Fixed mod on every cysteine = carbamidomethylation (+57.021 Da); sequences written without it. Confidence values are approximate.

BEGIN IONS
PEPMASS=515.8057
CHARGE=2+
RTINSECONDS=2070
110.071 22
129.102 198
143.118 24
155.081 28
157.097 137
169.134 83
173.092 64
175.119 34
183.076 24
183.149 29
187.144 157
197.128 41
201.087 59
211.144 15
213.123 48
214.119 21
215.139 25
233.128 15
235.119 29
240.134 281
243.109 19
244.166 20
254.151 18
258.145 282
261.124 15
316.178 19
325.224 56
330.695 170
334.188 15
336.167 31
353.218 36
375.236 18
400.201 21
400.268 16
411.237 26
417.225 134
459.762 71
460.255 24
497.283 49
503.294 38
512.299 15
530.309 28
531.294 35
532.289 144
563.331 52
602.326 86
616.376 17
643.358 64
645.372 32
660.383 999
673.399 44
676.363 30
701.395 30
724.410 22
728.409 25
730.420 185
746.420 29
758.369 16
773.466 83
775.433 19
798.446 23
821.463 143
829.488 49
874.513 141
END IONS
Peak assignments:
ion	m/z
a2	129.102
b2	157.097
internal IP-CO	183.149
internal TI-CO	187.144
internal TI-H2O	197.128
internal IP	211.144
internal TI	215.139
internal PY-CO	233.128
b3-H2O	240.134
y2	244.166
b3	258.145
internal PY	261.124
y5^2+	330.695
b4-H2O	353.218
y3	400.268
internal PYR	417.225
internal IPYR	530.309
y4	563.331
y5-NH3	643.358
y5	660.383
y6	773.466
y7	874.513
Best match: GVTIPYRPK
ID confidence: firm, 99%
Close rivals: none
Chemical formula: C48H79N13O12; Precursor error: -0.3 ppm; Bonds covered: 6 of 8; Neutral mass: 1029.597 Da; Stretches of unproven order: G1-V2, P8-K9

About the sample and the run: Sampled organism(s): Homo sapiens. Recorded for this sample: strain: OSU-CLL; material: cells; treatment: alkyne-tagged analog 19; time: 2 h; extract: click-chemistry biotin azide streptavidin pull-down, tryptic digest. Digestion of the proteins employed trypsin. Instrument = Orbitrap Fusion Lumos; fragmentation = HCD.